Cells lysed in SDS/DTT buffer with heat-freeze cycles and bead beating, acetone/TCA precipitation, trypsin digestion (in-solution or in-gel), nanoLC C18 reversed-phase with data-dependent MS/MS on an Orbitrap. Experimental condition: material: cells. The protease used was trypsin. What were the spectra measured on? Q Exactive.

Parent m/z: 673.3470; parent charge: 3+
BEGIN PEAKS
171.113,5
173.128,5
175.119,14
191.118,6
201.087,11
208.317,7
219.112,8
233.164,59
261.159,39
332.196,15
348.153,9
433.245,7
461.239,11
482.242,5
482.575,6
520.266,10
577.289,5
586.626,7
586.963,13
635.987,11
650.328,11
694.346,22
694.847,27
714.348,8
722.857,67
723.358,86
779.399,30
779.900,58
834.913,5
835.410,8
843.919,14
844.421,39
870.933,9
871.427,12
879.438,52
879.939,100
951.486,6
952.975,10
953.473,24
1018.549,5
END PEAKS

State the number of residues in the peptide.
18 residues long.

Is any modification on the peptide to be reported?
No, none to report.

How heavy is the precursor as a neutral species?
2017.019 Da, where the mass equals 3 times (m/z − 1.00728).

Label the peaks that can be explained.
mz,ion
171.113,IG internal
175.119,y1+
191.118,FA-CO internal
201.087,AE internal
219.112,FA internal
233.164,a2+
261.159,b2+
332.196,b3+
348.153,FAE internal
433.245,a4+
461.239,b4+
577.289,y10++
586.626,y16+++
586.963,y16+++ M+1
650.328,y6+
694.346,y12++
694.847,y12++ M+1
714.348,y13-NH3++
722.857,y13++
723.358,y13++ M+1
779.399,y14++
834.913,y15-H2O++
835.410,y15-NH3++
843.919,y15++
870.933,y16-NH3++
871.427,y16-NH3++ M+1
879.438,y16++
879.939,y16++ M+1
952.975,y17++

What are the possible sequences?
LFAEIGPHFAERPGGYTR
Probability correct: 99%
Other candidates: none close